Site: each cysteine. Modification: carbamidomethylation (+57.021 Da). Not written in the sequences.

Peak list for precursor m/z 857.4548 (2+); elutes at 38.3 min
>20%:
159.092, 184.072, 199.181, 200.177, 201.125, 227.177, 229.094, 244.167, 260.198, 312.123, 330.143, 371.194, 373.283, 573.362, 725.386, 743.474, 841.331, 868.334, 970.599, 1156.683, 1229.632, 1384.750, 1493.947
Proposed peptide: NNTNNWNLGIEAIIK [99%]
Modified residues: none
Formula: C75H120N22O24
Monoisotopic mass: 1712.8846 Da
Explained intensity: 71%
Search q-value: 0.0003
Precursor neutral mass: 1712.895 Da
Residues whose order the peaks leave open: N7-L8, G9-I10, E11-A12, I14-K15
Peak identities: 260.198 (y2 +IK); 373.283 (y3 +I); 573.362 (y5 +EA); 743.474 (y7 +GI); 970.599 (y9 +NL); 1156.683 (y10 +W); 1384.750 (y12 +NN); 229.094 (b2 +NN); 330.143 (b3 +T); 841.331 (b7-NH3); 199.181 (int II-CO); 227.177 (int II); 371.194 (int GIEA); 159.092 (immonium W)

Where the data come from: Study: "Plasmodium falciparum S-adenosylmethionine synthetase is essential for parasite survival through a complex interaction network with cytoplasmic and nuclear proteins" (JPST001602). Conditions of this sample: organism: Plasmodium falciparum; strain: NF54; extract: streptavidin pull-down of biotinylated proteins; method: nanoLC-MS/MS Orbitrap Exploris 480 DDA positive mode. Proteins were cut into peptides with trypsin. Fragment ions were generated by HCD.